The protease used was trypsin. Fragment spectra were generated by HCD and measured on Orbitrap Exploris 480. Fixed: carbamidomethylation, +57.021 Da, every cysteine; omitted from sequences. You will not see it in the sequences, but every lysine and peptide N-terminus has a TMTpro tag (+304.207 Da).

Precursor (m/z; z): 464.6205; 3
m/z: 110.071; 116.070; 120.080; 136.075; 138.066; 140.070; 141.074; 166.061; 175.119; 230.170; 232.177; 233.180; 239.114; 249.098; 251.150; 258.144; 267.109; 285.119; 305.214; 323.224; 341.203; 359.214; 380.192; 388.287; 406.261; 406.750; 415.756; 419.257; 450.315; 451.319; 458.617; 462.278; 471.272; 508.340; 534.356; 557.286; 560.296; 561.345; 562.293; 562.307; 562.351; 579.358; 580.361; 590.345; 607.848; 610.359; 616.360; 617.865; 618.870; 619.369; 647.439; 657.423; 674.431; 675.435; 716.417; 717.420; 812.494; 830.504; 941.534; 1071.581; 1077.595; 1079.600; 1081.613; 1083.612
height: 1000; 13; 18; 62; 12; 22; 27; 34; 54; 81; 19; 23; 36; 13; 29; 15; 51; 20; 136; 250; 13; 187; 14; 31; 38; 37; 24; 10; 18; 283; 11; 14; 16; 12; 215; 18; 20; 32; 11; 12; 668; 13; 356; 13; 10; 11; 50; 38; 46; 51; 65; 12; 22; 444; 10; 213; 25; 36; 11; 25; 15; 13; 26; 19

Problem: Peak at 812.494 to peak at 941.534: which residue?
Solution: Here the gap is 129.040, a match for glutamate (E) with its residue mass of 129.043.

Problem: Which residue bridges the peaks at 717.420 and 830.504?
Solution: Observed difference: 113.084. Matching residue: leucine or isoleucine (L/I). Residue mass: 113.084.

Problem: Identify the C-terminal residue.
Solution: Residue: lysine (K).

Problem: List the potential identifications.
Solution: TGVIHEK (prob. 98%)

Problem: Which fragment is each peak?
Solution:
- y1+, 451.319
- y2+, 580.361
- y3+, 717.420
- y3++, 359.214
- y4+, 830.504
- y4++, 415.756
- b1+, 406.261
- b3+, 562.351
- b4+, 675.435
- b5+, 812.494
- b5++, 406.750
- b6+, 941.534
- b6++, 471.272
- b4-H2O+, 657.423
- a3+, 534.356
- a4+, 647.439
- precursor-H2O+++, 458.617
- internal HE-CO, 239.114
- internal HE-H2O, 249.098
- internal IH, 251.150
- internal HE, 267.109
- internal IHE, 380.192
- imm. H, 110.071
- intact tag, 305.214

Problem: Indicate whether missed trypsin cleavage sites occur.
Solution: No site was missed.

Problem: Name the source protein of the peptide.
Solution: Protein PRRC1 (PRRC1, Q96M27), residues 319 to 325.

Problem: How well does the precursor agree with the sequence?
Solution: The error is -2.3 ppm relative to the theoretical m/z of 464.6216.

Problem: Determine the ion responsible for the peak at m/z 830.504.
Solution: The annotation at m/z 830.504 is y4+, which stands for the last 4 residues (IHEK), charge 1+.